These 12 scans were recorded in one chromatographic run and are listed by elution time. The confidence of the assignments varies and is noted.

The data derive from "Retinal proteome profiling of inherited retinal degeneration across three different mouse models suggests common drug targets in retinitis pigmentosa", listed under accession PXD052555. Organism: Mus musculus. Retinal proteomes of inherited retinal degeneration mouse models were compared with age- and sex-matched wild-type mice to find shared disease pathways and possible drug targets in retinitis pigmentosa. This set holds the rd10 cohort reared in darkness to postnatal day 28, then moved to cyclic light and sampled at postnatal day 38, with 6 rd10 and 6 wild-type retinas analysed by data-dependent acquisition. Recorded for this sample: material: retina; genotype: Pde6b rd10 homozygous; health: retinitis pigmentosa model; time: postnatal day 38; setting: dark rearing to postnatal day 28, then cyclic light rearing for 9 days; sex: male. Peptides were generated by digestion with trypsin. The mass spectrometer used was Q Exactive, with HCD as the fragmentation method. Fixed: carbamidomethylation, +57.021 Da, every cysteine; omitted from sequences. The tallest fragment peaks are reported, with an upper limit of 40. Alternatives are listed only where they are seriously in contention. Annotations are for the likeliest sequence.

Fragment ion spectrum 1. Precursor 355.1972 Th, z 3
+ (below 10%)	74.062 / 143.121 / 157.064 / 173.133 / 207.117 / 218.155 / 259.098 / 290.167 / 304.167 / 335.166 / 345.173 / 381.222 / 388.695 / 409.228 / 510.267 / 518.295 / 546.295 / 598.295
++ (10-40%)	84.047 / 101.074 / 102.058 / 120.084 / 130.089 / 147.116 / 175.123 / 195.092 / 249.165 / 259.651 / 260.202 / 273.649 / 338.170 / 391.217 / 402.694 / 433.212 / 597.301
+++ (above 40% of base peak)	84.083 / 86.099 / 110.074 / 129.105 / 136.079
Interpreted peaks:
546.30,y5
273.65,y5++
338.17,y6++ +E
518.30,b4
259.65,b4++
402.69,y7-H2O++
86.10,L/I immonium
120.08,F immonium
Best hit: KLFEDVANK [80%]

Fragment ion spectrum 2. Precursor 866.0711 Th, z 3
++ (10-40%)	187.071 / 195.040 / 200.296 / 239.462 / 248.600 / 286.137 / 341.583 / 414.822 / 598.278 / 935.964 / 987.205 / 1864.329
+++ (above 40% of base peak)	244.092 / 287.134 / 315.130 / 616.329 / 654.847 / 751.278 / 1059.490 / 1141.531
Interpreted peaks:
616.33,y6
1059.49,y10
1141.53,y22++
187.07,b2 +GE
244.09,b3 +G
315.13,b4 +A
287.13,a4
286.14,int VGE
598.28,int PGEEGK
Best hit: GEGAPGEEGKPDVQSVGEQEPTEAAK [60%]

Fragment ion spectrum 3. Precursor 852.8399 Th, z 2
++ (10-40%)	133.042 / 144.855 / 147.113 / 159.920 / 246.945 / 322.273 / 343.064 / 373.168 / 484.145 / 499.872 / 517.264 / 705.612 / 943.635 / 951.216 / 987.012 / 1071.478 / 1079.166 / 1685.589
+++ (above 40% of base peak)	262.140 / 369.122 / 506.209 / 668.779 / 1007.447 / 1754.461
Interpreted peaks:
147.11,y1 +K
262.14,y2 +D
506.21,y4 +DE
668.78,y12++
369.12,b3 +[-17.0265]-QPC
373.17,y3-H2O
133.04,C(cam) immonium
Best hit: [-17.0265]-QPCPSDGDM[+15.9949]VIDEDK [90%]
PTMs: cyclisation to pyroglutamate on the N-terminus and oxidation on M9
Calculated mass: 1703.6655 Da
Precursor mass error: -0.1 ppm
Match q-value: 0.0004

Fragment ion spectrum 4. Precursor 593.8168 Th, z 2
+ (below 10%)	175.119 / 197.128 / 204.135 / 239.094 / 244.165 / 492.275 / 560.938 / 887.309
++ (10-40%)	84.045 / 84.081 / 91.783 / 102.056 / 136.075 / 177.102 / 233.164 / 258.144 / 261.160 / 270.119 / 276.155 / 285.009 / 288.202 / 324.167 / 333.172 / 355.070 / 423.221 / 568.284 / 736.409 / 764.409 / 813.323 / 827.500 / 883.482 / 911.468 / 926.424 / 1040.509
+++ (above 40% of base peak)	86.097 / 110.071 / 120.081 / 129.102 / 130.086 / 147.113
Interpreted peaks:
147.11,y1 +K
276.16,y2 +E
423.22,y3 +F
568.28,b4
333.17,b5++ +P
764.41,b6 +V
911.47,b7 +F
1040.51,b8 +E
129.10,y1-H2O
130.09,y1-NH3
258.14,y2-H2O
324.17,b5-H2O++
736.41,a6
883.48,a7
197.13,int PV
84.05,E-H2O immonium
84.08,K-NH3 immonium
102.06,E immonium
120.08,F immonium
136.08,Y immonium
Best hit: TRYFPVFEK [99%]
PTMs: none
Calculated mass: 1185.6182 Da
Precursor mass error: +0.7 ppm
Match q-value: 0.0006

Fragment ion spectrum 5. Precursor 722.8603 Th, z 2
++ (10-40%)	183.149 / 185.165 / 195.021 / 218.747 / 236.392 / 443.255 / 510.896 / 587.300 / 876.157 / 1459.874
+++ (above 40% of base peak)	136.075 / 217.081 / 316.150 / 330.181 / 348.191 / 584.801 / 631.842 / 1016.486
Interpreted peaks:
587.30,y5
1016.49,y9
217.08,b2 +SE
316.15,b3 +V
Best hit: SEVLNIDSPDLDK [90%]
PTMs: none
Calculated mass: 1443.7093 Da
Precursor mass error: -2.3 ppm
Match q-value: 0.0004

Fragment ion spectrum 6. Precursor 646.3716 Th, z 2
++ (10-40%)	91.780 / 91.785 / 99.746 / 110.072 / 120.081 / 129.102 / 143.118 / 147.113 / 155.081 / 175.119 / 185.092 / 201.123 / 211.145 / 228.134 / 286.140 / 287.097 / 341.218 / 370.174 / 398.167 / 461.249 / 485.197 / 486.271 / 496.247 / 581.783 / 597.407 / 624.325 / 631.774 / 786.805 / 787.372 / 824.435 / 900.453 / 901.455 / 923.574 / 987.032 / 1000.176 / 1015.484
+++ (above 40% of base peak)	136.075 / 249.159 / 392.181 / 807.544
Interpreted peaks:
175.12,y1 +R
597.41,y5
807.54,y7 +PI
185.09,b2 +SP
370.17,b4 +GQ
485.20,b5 +D
398.17,int PGQD
Best hit: SPGQDPIPIVLR [90%]
PTMs: none
Calculated mass: 1290.7296 Da
Precursor mass error: -0.7 ppm
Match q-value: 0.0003
Probable co-eluting peptide: YLDLGAYYSAR (2+, m/z 646.32): b3 392.18, y4 496.25, y7 787.37, y8 900.45, y9 1015.48

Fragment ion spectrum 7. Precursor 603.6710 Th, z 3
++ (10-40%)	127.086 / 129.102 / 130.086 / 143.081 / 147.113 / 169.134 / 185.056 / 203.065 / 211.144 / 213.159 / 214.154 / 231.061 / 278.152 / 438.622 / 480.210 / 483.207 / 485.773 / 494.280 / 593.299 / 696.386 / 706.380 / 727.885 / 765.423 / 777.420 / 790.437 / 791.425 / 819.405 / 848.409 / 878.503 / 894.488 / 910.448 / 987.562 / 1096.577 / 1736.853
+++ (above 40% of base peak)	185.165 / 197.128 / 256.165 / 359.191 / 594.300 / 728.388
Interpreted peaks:
147.11,y1 +K
359.19,y3 +PD
765.42,y7
878.50,y8 +I
727.89,y14++
777.42,y15++ +V
143.08,b2 +AA
256.17,b3 +L
129.10,y1-H2O
130.09,y1-NH3
728.39,y14++ isotope
Best hit: AALVGGTTM[+15.9949]IIGHVLPDK [90%]
PTMs: oxidation on M9
Calculated mass: 1807.9866 Da
Precursor mass error: +2.5 ppm
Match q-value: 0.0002

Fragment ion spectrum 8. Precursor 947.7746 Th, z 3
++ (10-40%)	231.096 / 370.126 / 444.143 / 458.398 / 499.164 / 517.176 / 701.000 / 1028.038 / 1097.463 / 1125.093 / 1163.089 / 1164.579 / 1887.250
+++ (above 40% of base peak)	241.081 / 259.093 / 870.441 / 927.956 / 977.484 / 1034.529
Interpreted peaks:
870.44,y14++
927.96,y15++ +D
977.48,y16++ +V
1163.09,y19++ +EEL
259.09,b2 +EE
517.18,b4 +EE
241.08,b2-H2O
370.13,b3-H2O
499.16,b4-H2O
231.10,a2
Best hit: EEEEEELVDPLTTVREHCEQLEK [60%]

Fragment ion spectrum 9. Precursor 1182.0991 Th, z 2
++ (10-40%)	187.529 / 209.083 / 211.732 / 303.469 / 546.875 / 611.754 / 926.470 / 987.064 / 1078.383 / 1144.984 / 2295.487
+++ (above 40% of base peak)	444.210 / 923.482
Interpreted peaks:
444.21,y5
923.48,y10
926.47,b8
Best hit: EVGWVQQVPNTTTPPATLPSSGP [60%]

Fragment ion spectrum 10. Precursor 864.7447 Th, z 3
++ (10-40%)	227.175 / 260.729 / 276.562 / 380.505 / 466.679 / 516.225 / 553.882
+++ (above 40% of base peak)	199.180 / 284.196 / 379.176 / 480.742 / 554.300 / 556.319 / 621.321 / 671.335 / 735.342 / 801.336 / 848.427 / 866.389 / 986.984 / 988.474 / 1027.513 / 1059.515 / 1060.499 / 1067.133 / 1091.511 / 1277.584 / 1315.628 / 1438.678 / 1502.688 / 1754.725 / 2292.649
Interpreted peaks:
379.18,y3 +GM[+15.9949]R
735.34,y6 +DQL
848.43,y7 +L
1091.51,y9 +DQ
1277.58,y10 +W
988.47,b9
1059.52,b10 +A
1315.63,b12 +QQ
556.32,y5-CH4SO
1027.51,y9-CH4SO
Best hit: YTEHSTVGLAQQWDQLDQLGM[+15.9949]R [90%]
PTMs: oxidation on M21
Calculated mass: 2591.2075 Da
Precursor mass error: +1.9 ppm
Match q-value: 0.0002

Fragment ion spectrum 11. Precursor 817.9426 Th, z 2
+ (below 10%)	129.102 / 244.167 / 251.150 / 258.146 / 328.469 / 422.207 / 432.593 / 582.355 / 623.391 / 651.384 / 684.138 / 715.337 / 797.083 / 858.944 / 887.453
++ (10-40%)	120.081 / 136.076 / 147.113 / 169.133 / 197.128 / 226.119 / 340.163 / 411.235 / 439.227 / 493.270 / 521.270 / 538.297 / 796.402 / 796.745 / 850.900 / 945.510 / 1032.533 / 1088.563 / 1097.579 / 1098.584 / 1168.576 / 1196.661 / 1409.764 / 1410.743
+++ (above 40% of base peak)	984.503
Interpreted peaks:
887.45,y8
984.50,y9 +P
1097.58,y10 +L
1196.66,y11 +V
1409.76,y13 +NV
226.12,b2 +PQ
340.16,b3 +N
439.23,b4 +V
538.30,b5 +V
651.38,b6 +L
422.21,b4-NH3
521.27,b5-NH3
411.24,a4
623.39,a6
120.08,F immonium
1098.58,y10 isotope
Best hit: PQNVVLPGPAPWGFR [90%]
PTMs: none
Calculated mass: 1633.8729 Da
Precursor mass error: -1.4 ppm
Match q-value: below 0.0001

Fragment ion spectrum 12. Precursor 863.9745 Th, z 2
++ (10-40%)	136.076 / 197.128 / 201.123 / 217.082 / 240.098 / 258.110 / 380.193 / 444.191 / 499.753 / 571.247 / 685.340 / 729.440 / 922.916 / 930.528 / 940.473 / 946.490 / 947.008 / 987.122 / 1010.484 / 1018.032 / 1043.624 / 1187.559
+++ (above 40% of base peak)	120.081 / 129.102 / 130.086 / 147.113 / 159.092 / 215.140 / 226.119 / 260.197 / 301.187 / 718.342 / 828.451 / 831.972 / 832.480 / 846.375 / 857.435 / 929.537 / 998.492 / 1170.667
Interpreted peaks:
147.11,y1 +K
260.20,y2 +L
729.44,y6
929.54,y8 +EA
1170.67,y10 +QI
828.45,y15++
226.12,b3 +APG
444.19,b5 +AM[+15.9949]
685.34,b7 +LQ
998.49,b10 +IEA
129.10,y1-H2O
130.09,y1-NH3
380.19,b5-CH4SO
831.97,p-CH4SO++
832.48,p-CH4SO++ isotope
Best hit: APGAM[+15.9949]LQIEALQEVLK [99%]
PTMs: oxidation on M5
Calculated mass: 1725.9335 Da
Precursor mass error: +0.5 ppm
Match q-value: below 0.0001